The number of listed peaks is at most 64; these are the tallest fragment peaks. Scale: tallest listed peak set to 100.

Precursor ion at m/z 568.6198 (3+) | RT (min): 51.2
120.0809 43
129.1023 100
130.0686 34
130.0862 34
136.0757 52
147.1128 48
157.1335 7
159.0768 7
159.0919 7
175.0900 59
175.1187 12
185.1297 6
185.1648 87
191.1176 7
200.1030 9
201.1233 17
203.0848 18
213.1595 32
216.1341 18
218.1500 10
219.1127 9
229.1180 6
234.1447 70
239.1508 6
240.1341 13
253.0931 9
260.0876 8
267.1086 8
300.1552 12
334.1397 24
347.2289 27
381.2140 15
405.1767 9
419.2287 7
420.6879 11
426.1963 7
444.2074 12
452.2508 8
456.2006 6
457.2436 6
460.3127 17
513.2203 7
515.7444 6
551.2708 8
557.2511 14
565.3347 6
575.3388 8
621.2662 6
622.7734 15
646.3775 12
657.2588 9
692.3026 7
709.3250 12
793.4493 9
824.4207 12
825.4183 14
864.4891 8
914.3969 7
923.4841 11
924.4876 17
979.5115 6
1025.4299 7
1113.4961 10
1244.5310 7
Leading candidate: MAQKEHDAFADILSK [very high]
Mods: none
Molecular formula: C74H118N20O24S
Precursor error: +1.6 ppm
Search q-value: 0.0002
Source protein: Arginine deiminase (arcA, Q73QJ2)
Location: 46-60
Species: Treponema denticola
Neutral mass: 1702.838 Da
Peak labels: y1 147.11, y2 234.14, y3 347.23, y4 460.31, y5 575.34, y6 646.38, y7 793.45, y8 864.49, y9 979.51, b2 203.08, b7 2+ 420.69, b8 2+ 456.20, b11 1244.53, b11 2+ 622.77, y1-H2O 129.10, y1-NH3 130.09, y2-H2O 216.13, a2 175.09, int ADI 300.16, int DAF 334.14, int DAFA 405.18, int AQKE 457.24, immonium F 120.08

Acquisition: Organism: Treponema denticola ATCC 35405. The peptides result from digestion with trypsin. The mass spectrometer used for acquisition was Q Exactive.